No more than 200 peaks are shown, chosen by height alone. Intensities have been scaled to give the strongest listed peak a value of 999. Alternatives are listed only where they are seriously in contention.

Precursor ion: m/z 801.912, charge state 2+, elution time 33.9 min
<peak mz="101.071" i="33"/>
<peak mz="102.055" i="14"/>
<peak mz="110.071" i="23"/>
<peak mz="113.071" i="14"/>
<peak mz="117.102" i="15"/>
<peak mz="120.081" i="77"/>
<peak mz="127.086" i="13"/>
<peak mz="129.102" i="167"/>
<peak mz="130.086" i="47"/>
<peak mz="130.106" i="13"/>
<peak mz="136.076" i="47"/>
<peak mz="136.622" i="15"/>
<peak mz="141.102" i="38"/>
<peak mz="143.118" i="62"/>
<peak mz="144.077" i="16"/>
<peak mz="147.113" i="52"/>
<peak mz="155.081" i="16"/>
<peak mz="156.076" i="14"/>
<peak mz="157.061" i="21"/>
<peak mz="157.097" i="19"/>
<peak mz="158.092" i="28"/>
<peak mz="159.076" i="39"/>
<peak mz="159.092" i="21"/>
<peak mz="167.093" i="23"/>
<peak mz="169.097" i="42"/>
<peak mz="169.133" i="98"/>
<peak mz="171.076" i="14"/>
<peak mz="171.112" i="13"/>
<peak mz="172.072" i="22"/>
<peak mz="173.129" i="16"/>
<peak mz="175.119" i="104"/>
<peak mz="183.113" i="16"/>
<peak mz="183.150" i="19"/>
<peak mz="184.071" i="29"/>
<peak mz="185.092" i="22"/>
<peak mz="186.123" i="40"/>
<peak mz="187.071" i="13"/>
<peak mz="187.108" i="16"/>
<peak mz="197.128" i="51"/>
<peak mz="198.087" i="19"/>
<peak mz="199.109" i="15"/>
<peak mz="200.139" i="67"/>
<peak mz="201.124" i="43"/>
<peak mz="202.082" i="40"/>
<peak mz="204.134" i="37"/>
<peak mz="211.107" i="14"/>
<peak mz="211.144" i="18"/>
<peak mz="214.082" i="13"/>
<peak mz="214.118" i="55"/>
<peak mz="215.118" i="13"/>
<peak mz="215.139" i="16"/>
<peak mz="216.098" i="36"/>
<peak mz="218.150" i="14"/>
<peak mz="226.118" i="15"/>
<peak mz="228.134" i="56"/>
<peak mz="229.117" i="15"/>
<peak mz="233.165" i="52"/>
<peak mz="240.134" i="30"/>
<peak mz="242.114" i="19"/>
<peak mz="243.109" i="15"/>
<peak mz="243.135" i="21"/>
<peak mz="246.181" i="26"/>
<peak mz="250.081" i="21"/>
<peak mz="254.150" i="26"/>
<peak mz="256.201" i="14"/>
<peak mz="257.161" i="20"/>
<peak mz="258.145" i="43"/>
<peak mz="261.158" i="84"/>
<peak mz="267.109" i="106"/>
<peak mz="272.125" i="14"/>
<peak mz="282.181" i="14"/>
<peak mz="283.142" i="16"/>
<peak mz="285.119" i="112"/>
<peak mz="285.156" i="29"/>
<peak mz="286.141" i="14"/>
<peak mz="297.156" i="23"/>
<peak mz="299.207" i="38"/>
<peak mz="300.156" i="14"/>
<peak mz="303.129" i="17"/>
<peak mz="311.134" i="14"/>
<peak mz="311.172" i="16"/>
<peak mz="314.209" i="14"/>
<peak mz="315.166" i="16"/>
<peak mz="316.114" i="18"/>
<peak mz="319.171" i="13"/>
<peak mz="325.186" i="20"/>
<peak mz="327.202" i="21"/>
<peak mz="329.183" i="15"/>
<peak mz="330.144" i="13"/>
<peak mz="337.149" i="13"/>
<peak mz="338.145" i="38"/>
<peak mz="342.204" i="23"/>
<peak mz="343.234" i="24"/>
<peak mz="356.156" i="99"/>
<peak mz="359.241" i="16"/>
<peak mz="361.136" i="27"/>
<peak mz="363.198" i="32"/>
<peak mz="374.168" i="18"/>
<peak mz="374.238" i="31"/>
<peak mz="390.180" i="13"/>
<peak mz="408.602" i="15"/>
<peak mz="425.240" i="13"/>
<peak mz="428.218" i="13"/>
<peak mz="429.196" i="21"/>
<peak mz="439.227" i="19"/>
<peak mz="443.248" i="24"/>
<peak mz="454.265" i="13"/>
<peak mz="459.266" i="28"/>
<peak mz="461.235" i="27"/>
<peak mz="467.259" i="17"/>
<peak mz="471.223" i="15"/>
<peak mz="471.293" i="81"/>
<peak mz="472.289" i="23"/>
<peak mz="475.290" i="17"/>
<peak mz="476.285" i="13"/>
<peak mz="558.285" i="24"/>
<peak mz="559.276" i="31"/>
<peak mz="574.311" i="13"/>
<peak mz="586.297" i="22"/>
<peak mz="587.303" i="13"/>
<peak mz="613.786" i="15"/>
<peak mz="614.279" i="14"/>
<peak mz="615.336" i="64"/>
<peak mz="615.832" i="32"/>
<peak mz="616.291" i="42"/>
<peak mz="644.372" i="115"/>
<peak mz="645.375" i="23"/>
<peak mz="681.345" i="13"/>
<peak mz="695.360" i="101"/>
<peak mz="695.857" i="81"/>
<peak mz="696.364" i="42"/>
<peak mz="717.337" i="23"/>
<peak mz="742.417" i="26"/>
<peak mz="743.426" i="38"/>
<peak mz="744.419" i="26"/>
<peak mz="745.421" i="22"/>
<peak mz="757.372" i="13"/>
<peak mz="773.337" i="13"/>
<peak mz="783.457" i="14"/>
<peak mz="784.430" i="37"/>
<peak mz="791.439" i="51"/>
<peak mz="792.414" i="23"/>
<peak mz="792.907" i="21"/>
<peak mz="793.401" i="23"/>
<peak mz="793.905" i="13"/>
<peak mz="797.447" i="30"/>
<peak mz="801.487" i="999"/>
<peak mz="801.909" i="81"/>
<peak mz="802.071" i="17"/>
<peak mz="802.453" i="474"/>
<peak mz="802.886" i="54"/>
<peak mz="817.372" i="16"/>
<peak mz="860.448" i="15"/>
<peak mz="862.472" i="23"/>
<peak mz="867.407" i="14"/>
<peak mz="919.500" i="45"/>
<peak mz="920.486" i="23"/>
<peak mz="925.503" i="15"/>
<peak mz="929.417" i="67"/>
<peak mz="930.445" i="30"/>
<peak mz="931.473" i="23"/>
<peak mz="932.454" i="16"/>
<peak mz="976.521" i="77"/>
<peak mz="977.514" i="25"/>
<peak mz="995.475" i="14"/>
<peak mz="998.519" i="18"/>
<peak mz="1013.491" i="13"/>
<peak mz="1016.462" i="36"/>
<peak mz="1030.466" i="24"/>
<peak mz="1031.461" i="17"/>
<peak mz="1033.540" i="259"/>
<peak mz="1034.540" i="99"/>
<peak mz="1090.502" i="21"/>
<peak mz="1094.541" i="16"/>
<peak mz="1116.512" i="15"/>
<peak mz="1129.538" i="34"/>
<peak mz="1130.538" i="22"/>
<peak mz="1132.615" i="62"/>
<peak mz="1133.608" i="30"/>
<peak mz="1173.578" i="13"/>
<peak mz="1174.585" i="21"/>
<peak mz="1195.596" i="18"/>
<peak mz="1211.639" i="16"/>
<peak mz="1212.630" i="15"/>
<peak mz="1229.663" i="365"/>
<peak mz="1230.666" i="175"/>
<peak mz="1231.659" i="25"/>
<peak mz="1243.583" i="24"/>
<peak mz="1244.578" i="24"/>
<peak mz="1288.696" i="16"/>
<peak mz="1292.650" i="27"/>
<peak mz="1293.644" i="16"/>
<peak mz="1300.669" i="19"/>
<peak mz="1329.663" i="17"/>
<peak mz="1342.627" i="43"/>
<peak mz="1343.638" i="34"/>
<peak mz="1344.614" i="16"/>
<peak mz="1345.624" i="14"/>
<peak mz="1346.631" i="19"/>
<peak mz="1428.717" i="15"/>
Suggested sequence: [+57.0215]-GSTAPVGGGAFPAISTR
Estimated confidence: 65%
Other candidates: anything else (prob. 35%)
Measured neutral mass: 1601.809 Da
Fragment ions: y1 = 175.119; y3 = 363.198; y4 = 476.285; y6 = 644.372; y7 = 791.439; y8 = 862.472; y9 = 919.500; y10 = 976.521; y11 = 1033.540; y12 = 1132.615; y13 = 1229.663; y13 2+ = 615.336; b2 = 202.082; b3 = 303.129; b4 = 374.168; b5 = 471.223; b16 = 1428.717; y1-NH3 = 158.092; b2-H2O = 184.071; b3-H2O = 285.119; b4-H2O = 356.156; precursor-NH3 2+ = 793.401; precursor 2+ = 801.909; internal GGG = 172.072; internal VGG = 214.118; internal GGGA = 243.109; internal PVG = 254.150; internal PAI = 282.181; internal PVGG = 311.172; internal APVG = 325.186; internal PVGGGA = 439.227; imm. F = 120.081; y6 M+1 = 645.375; precursor-NH3 2+ M+1 = 793.905; y11 M+1 = 1034.540; y13 M+1 = 1230.666; y13 M+2 = 1231.659

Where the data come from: Species of origin: Equus caballus. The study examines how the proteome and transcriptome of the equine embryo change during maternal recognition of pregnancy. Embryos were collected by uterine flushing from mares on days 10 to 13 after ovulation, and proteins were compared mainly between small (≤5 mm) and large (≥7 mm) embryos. Sample conditions: material: embryo (conceptus). Peptides were generated by digestion with trypsin. Recorded with HCD fragmentation (instrument: Q Exactive HF).